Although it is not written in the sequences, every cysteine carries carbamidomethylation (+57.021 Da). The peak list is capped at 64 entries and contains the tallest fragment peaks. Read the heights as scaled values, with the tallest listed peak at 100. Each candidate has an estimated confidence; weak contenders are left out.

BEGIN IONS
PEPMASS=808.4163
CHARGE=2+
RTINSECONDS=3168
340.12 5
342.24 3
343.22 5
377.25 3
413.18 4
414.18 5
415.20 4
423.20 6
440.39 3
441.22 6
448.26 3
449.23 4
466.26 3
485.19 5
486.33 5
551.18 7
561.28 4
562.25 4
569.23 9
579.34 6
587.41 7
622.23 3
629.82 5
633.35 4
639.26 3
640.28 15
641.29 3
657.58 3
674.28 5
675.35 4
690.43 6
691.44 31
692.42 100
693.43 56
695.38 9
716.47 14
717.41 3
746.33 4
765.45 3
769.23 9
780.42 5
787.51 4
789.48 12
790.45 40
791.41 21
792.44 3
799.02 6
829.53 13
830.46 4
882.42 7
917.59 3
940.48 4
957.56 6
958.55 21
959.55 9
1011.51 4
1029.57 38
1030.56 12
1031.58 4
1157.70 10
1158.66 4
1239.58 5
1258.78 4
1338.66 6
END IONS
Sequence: EPMTQAEIEDLVLK (0.99)
Theoretical neutral mass: 1614.8175 Da
Precursor error: +0.4 ppm
Protein match: Uridine 5'-monophosphate synthase (CHLRE_01g048950v5, A0A2K3E7W9)
Taxon: Chlamydomonas reinhardtii
Observed mass: 1614.818 Da
Fragment assignments: 587.41 y5; 716.47 y6; 829.53 y7; 958.55 y8; 1029.57 y9; 1157.70 y10; 579.34 y10^2; 1258.78 y11; 695.38 y12^2; 787.51 b7; 342.24 y3-NH3; 940.48 y8-H2O; 340.12 b3-H2O; 441.22 b4-H2O; 569.23 b5-H2O; 640.28 b6-H2O; 769.23 b7-H2O; 882.42 b8-H2O; 1011.51 b9-H2O; 1239.58 b11-H2O; 1338.66 b12-H2O; 717.41 y6 iso1; 830.46 y7 iso1; 959.55 y8 iso1; 1030.56 y9 iso1; 1158.66 y10 iso1

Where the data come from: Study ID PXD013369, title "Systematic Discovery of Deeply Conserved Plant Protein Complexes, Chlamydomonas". The biological material was derived from Chlamydomonas reinhardtii. The proteins underwent trypsin digestion. Peptide fragmentation: CID. Fragment tolerance: 0.5 m/z.